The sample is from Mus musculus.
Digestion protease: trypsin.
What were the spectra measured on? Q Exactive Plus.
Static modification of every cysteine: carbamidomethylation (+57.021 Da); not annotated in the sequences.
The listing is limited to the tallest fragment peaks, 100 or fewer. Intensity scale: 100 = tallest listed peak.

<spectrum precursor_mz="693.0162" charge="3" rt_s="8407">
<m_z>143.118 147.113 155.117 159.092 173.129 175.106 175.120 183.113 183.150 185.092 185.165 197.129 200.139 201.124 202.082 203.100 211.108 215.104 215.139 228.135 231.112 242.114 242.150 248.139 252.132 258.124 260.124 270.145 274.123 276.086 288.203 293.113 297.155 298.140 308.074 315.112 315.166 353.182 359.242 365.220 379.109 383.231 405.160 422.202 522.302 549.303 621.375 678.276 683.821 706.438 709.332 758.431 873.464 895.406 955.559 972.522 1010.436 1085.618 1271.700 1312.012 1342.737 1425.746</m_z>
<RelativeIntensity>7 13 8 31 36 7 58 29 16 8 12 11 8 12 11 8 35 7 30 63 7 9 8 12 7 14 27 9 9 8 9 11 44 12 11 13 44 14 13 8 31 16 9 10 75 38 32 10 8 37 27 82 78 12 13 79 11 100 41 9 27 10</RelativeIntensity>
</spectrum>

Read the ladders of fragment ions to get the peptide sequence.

The precursor at m/z 693.0162, charge 3+, has a neutral mass of 2076.027 Da.

y series, C-terminal end first, starting from the mass of water plus a proton (19.018):
y1 175.120: +156.102 = R
y2 288.203: +113.083 = L/I
y3 359.242: +71.039 = A
y4 522.302: +163.060 = Y
y5 621.375: +99.073 = V
y6 758.431: +137.056 = H
y7 873.464: +115.033 = D
y8 972.522: +99.058 = V
y9 1085.618: +113.096 = L/I
y10 1271.700: +186.082 = W
y11 1342.737: +71.037 = A
Beyond the last y ion, up to the whole peptide (MH+): 734.30 = a gap (residues unknown)

Reading from the N-terminal end, the b series starts at a proton (1.007):
b2 228.135: +227.128 = possibly A + R, or L/I + N, or Q + V (order not shown)
b3 315.166: +87.031 = S

b 315.166 plus y 1342.737 differs from the neutral mass plus two protons by 420.14 = a gap (residues unknown)

The steps fix {227.128}S{420.14}AWLVDHVYALR, where a mass stands for residues that they leave open. I and L are not distinguished.

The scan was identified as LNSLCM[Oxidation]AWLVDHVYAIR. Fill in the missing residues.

LN weighs 227.127, for the gap of 227.128.
LC[Carbamidomethyl]M[Oxidation] weighs 420.150, for the gap of 420.14.
Total: 2076.028 Da calculated, 2076.027 Da from the precursor.

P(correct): 99%
Assignments:
159.092  imm W
173.129  int SL-CO
175.120  y1
183.113  int SL-H2O
200.139  a2
201.124  int SL
202.082  int NS
211.108  b2-NH3
215.104  int VD
228.135  b2
258.124  int AW
274.123  int LC
288.203  y2
297.155  b3-H2O
298.140  b3-NH3
308.074  int CM[Oxidation]
315.166  b3
359.242  y3
379.109  int CM[Oxidation]A
405.160  int M[Oxidation]AW
522.302  y4
621.375  y5
758.431  y6
873.464  y7
895.406  b15++
972.522  y8
1085.618  y9
1271.700  y10
1342.737  y11